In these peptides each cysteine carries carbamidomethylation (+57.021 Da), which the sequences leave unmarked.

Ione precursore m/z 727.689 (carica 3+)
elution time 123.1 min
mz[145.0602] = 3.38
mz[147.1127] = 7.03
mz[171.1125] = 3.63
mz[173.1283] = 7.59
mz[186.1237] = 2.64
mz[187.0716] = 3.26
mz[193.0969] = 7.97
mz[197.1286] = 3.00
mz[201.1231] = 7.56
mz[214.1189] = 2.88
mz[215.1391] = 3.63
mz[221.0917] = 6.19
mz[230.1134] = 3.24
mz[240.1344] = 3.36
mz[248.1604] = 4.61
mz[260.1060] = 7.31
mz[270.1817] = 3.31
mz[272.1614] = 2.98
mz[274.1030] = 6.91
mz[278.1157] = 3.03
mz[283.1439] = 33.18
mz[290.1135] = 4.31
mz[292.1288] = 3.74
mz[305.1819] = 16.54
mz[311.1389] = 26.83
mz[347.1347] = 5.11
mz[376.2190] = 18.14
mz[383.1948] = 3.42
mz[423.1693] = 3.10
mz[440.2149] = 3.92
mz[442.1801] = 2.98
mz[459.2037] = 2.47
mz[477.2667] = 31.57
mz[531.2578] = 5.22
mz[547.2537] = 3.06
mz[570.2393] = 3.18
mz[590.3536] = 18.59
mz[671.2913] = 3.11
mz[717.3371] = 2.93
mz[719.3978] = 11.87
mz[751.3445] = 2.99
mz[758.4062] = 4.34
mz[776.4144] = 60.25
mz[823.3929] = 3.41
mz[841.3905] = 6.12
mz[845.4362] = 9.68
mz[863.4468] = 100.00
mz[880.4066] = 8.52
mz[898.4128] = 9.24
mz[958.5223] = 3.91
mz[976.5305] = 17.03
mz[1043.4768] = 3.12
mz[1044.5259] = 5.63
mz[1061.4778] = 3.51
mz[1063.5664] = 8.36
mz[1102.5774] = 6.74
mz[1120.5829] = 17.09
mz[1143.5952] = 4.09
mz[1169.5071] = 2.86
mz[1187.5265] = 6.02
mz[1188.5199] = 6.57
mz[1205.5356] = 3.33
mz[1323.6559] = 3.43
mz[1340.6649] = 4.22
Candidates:
  FYMQTGLGYGSLSGEITAGTK | firm
Intensity explained: 88% | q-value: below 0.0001 | Observed mass: 2180.045 Da
Peak assignments:
- y9+, 863.4468
- y8+, 776.4144
- a2+, 283.1439
- y5+, 477.2667
- b2+, 311.1389
- y6+, 590.3536
- y4+, 376.2190
- y12+, 1120.5829
- y10+, 976.5305
- y3+, 305.1819
- y7+, 719.3978
- y9-H2O+, 845.4362
- b8+, 898.4128
- b8-H2O+, 880.4066
- y11+, 1063.5664
- int GY-CO, 193.0969
- int SL-CO, 173.1283
- int SL, 201.1231
- int MQ, 260.1060
- y1+, 147.1127
- int SGE, 274.1030
- y12-H2O+, 1102.5774
- b11-H2O+ isotope, 1188.5199
- int GY, 221.0917
- b7+, 841.3905
- b11-H2O+, 1187.5265
- y2+, 248.1604
- y8-H2O+, 758.4062
- y14+, 1340.6649
- y10-H2O+, 958.5223
- int GL, 171.1125
- int IT, 215.1391
- b9+, 1061.4778
- int GS, 145.0602
- b11+, 1205.5356
- int GE, 187.0716
- int QT, 230.1134
- b4+, 570.2393
- b5+, 671.2913
- int YMQ, 423.1693
- int GYG, 278.1157
- int IT-H2O, 197.1286
- b3+, 442.1801
- int TGL, 272.1614

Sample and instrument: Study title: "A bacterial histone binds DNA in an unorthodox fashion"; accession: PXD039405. Sample details: organism: Bdellovibrio bacteriovorus; material: cells; extract: whole cell extract; method: Q Exactive, HCD, 120 min gradient. Cleavage enzyme: trypsin. Tandem mass spectra were obtained by HCD.